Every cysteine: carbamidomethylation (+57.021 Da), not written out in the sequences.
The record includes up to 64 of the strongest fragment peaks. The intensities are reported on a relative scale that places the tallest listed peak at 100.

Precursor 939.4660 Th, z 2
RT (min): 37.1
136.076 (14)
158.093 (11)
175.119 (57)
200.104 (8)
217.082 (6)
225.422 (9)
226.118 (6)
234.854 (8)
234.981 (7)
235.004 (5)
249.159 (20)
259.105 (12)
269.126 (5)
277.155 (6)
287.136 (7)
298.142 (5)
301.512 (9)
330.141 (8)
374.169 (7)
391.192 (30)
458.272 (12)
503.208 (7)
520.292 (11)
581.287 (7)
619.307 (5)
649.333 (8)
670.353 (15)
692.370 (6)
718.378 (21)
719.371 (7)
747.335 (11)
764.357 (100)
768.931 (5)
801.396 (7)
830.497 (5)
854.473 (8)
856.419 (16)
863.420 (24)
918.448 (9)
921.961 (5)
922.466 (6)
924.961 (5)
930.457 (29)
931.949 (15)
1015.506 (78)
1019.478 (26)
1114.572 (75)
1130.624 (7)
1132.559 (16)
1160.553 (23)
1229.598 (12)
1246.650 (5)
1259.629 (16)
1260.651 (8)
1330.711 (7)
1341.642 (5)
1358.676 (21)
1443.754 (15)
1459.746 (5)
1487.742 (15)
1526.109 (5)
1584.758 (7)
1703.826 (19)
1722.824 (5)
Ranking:
1. YLSREDVPAEVVESER	very strong, 99%
Modified residues: none | Elemental formula: C80H128N22O30 | Mass error: +0.4 ppm | Intensity explained: 72% | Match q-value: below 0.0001 | Protein match: Elongation factor Ts (tsf, A0ABY6ICE8) | Residues: 195-210 | Species: Streptomyces peucetius | Measured neutral mass: 1876.917 Da | Residues the ladder does not order: Y1-L2, S3-R4, A9-E10, S14-E15
Annotation:
Imm-Y: 136.076
y1-NH3: 158.093
y1: 175.119
int(ES): 217.082
a2: 249.159
b2: 277.155
y2-NH3: 287.136
int(PAE): 298.142
y3-NH3: 374.169
y3: 391.192
y4-NH3: 503.208
b4: 520.292
y5: 619.307
b5: 649.333
y6: 718.378
b6-NH3: 747.335
b6: 764.357
y14(2+): 801.396
b7: 863.420
y8: 918.448
prec-H2O(2+): 930.457
y9: 1015.506
y10: 1114.572
a10: 1132.559
b10: 1160.553
y11: 1229.598
b11: 1259.629
b12-NH3: 1341.642
b12: 1358.676
a13: 1459.746
b13: 1487.742
y14-NH3: 1584.758
b15: 1703.826

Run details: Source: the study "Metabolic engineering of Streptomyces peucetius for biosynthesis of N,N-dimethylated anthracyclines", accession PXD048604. The biological source of the sample is Streptomyces peucetius subsp. caesius. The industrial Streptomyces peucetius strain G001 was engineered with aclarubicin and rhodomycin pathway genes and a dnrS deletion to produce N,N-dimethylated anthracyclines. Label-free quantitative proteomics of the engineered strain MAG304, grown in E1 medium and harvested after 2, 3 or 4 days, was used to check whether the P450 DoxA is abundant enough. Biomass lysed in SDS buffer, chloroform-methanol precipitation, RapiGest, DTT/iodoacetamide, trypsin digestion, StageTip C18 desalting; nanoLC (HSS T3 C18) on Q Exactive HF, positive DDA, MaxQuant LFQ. Proteolytic enzyme: trypsin. Spectra were recorded on Q Exactive HF using HCD fragmentation.